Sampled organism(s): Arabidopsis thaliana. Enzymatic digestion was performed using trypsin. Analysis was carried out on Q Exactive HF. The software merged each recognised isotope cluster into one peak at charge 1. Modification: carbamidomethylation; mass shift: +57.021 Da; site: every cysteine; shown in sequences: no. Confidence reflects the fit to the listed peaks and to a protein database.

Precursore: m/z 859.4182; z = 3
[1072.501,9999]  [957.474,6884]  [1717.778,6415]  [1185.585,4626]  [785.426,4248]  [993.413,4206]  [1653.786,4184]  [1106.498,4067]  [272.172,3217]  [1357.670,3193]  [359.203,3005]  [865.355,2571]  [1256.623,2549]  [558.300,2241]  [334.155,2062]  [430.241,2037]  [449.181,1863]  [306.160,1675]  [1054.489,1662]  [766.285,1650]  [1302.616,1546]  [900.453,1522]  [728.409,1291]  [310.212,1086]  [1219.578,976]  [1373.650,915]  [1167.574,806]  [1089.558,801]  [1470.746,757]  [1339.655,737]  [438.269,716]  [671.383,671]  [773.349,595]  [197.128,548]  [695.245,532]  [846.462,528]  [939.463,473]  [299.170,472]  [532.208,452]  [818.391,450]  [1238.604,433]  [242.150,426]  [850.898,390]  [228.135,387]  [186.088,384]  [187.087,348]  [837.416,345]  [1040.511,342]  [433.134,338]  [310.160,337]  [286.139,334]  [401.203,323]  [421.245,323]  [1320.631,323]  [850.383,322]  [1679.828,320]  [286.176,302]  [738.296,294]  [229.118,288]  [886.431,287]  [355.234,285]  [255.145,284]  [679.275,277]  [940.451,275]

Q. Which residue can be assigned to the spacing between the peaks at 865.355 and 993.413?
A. The separation is 128.058, consistent with glutamine (Q) at residue mass 128.059.

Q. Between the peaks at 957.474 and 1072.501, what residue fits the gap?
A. Here the gap is 115.027, a match for aspartate (D) with its residue mass of 115.027.

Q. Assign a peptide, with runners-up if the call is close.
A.
#1 FWDMDAVQLLTAIDGDGGLQASPR [99%]

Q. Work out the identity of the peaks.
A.
- 272.172: y2
- 359.203: y3
- 430.241: y4
- 558.300: y5
- 671.383: y6
- 728.409: y7
- 785.426: y8
- 900.453: y9
- 957.474: y10
- 1072.501: y11
- 1185.585: y12
- 1256.623: y13
- 1357.670: y14
- 1470.746: y15
- 334.155: b2
- 449.181: b3
- 695.245: b5
- 766.285: b6
- 865.355: b7
- 993.413: b8
- 1106.498: b9
- 1219.578: b10
- 1320.631: b11
- 255.145: y2-NH3
- 939.463: y10-H2O
- 940.451: y10-NH3
- 1054.489: y11-H2O
- 1167.574: y12-H2O
- 1238.604: y13-H2O
- 1339.655: y14-H2O
- 1302.616: b11-H2O
- 1373.650: b12-H2O
- 306.160: a2
- 738.296: a6
- 228.135: internal VQ
- 229.118: internal ID
- 242.150: internal QL
- 286.139: internal DAV
- 286.176: internal LTA
- 299.170: internal AVQ
- 355.234: internal QLL
- 401.203: internal TAID